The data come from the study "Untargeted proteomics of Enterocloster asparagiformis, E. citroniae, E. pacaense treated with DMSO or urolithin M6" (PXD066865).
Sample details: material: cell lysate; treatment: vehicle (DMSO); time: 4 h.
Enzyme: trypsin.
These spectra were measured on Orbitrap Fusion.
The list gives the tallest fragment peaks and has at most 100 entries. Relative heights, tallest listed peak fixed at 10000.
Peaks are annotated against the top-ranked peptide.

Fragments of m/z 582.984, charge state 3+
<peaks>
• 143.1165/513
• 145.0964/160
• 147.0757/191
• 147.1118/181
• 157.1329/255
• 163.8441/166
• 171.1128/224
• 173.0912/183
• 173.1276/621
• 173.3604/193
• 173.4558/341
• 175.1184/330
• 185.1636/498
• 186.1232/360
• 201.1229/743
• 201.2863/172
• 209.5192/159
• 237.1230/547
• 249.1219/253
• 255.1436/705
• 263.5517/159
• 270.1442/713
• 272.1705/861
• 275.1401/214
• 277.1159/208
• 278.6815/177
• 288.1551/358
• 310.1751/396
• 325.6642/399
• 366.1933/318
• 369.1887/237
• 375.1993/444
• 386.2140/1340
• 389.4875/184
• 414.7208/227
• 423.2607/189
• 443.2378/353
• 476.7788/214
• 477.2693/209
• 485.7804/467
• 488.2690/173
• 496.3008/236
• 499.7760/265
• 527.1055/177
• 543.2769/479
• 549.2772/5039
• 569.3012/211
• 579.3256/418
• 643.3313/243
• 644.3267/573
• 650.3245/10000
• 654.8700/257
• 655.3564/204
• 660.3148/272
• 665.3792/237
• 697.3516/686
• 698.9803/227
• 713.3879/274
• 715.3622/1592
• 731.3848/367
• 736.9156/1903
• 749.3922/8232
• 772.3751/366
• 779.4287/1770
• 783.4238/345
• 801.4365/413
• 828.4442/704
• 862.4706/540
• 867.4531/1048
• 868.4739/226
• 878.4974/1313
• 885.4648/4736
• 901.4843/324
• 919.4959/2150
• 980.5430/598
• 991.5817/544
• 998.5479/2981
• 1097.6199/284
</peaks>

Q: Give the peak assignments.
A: 175.1184 (y1), 272.1705 (y2), 386.2140 (y3), 549.2772 (y4), 275.1401 (y4^2), 650.3245 (y5), 325.6642 (y5^2), 749.3922 (y6), 375.1993 (y6^2), 862.4706 (y7), 919.4959 (y8), 186.1232 (b2), 543.2769 (b5), 644.3267 (b6), 715.3622 (b7), 828.4442 (b8), 414.7208 (b8^2), 885.4648 (b9), 443.2378 (b9^2), 998.5479 (b10), 499.7760 (b10^2), 1097.6199 (b11), 255.1436 (y2-17), 369.1887 (y3-17), 731.3848 (y6-18), 366.1933 (y6-18^2), 901.4843 (y8-18), 697.3516 (b7-18), 867.4531 (b9-18), 980.5430 (b10-18), 143.1165 (internal LG-28), 145.0964 (internal TA-28), 171.1128 (internal LG), 173.0912 (internal TA), 173.1276 (internal VT-28), 201.1229 (internal VT), 477.2693 (internal IVTY)

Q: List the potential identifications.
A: GKDLETALGIVTYNPR
ID confidence: 99%